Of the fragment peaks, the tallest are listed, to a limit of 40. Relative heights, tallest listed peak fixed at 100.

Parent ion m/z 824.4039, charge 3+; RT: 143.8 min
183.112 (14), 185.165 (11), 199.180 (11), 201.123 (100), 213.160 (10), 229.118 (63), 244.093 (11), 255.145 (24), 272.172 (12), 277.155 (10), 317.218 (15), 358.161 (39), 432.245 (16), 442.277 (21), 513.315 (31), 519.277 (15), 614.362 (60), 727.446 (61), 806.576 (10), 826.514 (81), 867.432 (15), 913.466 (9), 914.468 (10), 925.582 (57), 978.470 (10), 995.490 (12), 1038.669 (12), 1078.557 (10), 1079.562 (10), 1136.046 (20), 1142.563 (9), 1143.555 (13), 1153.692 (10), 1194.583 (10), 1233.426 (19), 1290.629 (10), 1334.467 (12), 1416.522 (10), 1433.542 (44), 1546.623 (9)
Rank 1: VTGSNDYADTANSDIVVITAGLPR plus a sodium ion in place of a proton (+21.982 Da), site not determined (tentative, 40%); or other (tentative, 60%)
Precursor neutral mass: 2470.190 Da
Identified fragments: b2 201.123, y8 826.514, int(DI) 229.118, y7 727.446, y6 614.362, y9 925.582, b14 1433.542, y5 513.315, y2-NH3 255.145, y4 442.277, y22(2+) 1136.046, b2-H2O 183.112, y2 272.172, y10 1038.669, int(IV-CO) 185.165, y11 1153.692, b14-NH3 1416.522, int(IV) 213.160, b15 1546.623

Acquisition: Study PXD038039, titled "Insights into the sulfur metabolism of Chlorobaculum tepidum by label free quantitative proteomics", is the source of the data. Sample source (organism): Chlorobaculum tepidum TLS. The sample: material: whole cell lysate; time: 20 hours post incubation. Digestion protease: trypsin. Which fragmentation method? HCD.